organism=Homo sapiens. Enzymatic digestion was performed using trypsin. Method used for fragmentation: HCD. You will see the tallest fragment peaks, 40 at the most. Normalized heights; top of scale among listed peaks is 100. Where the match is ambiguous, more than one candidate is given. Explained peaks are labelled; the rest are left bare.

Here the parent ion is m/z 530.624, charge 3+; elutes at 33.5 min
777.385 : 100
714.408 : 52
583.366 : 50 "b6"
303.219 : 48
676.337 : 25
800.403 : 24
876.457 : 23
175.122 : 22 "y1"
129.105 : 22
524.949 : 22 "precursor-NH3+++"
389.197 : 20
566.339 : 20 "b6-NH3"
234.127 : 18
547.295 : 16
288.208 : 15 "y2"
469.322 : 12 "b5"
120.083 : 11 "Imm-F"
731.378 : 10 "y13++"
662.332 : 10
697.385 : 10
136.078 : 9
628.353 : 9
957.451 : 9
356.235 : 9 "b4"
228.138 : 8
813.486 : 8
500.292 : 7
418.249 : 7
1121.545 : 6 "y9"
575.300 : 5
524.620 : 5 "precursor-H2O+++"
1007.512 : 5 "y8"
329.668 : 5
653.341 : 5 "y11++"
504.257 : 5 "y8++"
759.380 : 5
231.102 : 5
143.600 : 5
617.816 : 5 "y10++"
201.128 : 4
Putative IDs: {"KGVAINFVKN[Deamidated]DDIR": 0.95}
Modifications: deamidation on N10; Theoretical neutral mass: 1588.8573 Da; Bonds covered: 7 of 13; Source protein: Eukaryotic initiation factor 4A-III (EIF4A3, P38919); Position in protein: 374-387